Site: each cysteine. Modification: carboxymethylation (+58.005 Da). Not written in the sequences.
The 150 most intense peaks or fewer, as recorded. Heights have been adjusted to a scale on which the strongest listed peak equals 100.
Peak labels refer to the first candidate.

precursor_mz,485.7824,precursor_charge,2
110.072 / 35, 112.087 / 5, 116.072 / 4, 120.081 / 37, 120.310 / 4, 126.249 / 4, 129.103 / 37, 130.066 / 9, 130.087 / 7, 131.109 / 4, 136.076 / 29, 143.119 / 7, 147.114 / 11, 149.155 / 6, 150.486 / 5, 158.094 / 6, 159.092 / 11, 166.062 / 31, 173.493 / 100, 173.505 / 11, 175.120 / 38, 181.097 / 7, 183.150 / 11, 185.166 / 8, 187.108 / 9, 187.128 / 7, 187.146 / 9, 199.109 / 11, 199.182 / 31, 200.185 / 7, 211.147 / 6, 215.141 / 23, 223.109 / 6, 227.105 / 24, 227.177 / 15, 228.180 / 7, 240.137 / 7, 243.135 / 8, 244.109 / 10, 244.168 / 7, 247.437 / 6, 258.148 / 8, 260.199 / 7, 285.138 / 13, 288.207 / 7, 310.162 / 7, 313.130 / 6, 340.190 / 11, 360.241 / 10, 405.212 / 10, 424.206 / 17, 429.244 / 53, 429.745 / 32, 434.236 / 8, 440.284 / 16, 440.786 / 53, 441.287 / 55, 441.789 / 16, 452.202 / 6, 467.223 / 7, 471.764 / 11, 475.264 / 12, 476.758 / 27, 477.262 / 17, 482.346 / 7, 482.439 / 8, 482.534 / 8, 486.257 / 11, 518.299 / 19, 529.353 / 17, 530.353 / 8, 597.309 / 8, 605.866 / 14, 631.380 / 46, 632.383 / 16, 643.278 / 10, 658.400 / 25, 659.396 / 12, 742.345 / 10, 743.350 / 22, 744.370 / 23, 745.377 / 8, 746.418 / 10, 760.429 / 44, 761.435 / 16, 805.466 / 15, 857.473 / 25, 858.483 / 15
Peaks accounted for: 175.120 [y1 +R], 405.212 [y3 +TE], 518.299 [y4 +L], 631.380 [y5 +L], 760.429 [y6 +E], 857.473 [y7 +P], 429.244 [y7 2+], 211.147 [b2 +LP], 340.190 [b3 +E], 158.094 [y1-NH3], 183.150 [a2], 112.087 [imm R-NH3], 429.745 [y7 2+ M+1], 632.383 [y5 M+1], 761.435 [y6 M+1], 858.483 [y7 M+1]
Sequences that fit:
#1 LPELLTER (firm)
Chemical formula: C43H75N11O14; Calculated monoisotopic mass: 969.5495 Da; Precursor mass error: +0.8 ppm; Share of listed intensity explained: 25%; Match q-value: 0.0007; Neutral mass: 969.550 Da

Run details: The material is from Homo sapiens. Doxycycline-induced BirA-Rho GTPase, 50 uM biotin 16 h, RIPA lysis, streptavidin pulldown, gel stacking band, trypsin digestion, nanoLC 3 h gradient, Orbitrap Fusion HCD, Mascot search. Experimental condition: material: immortalized podocytes, streptavidin pulldown; treatment: BioID bait Cdc42; genotype: wild type. Enzyme used for proteolysis: trypsin. Instrument = Orbitrap Fusion.